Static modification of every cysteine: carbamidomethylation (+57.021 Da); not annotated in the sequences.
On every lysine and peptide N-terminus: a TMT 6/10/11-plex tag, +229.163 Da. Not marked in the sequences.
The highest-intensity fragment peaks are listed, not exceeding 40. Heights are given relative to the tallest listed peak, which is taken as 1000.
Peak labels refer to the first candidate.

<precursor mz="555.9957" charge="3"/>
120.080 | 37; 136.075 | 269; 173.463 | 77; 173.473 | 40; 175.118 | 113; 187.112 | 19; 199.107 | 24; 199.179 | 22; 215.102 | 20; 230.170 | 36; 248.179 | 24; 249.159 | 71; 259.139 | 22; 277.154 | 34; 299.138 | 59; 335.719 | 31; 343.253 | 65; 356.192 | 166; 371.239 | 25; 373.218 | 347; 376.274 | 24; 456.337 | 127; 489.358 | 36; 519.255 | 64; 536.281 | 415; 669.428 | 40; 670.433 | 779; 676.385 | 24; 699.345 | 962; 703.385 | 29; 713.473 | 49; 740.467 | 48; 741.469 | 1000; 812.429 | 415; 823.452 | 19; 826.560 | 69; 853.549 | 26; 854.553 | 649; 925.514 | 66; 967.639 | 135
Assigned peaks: Y immonium = 136.075 | y1 = 175.118 | y3^2 = 187.112 | PT internal = 199.107 | VD internal = 215.102 | whole tag = 230.170 | LY-28 internal = 249.159 | y2-17 = 259.139 | LY internal = 277.154 | b1 = 343.253 | y3-17 = 356.192 | y3 = 373.218 | b2 = 456.337 | y4-17 = 519.255 | y4 = 536.281 | b4 = 670.433 | y5 = 699.345 | a5 = 713.473 | b5 = 741.469 | y6 = 812.429 | a6 = 826.560 | b6 = 854.553 | y7 = 925.514 | b7 = 967.639
Best match: LLVDALLYYPTR (99%)
Mods: only the fixed ones; Formula: C77[13C]4H129N16[15N]O20; Monoisotopic mass: 1664.9704 Da; Bond coverage: 9 of 11; Neutral mass: 1664.965 Da; Order not shown by the fragments: V3-D4, P10-T11

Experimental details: The sample is from Thermochaetoides thermophila. Recorded for this sample: strain: CGMCC 3.17990; material: mycelium; medium: CCM medium; time: 3 days growth; temperature: 30, 50 and 55 °C mixed in one TMT set; fraction: 15. The proteins had been digested by trypsin. Mass spectrometer Q Exactive Plus, fragmentation HCD.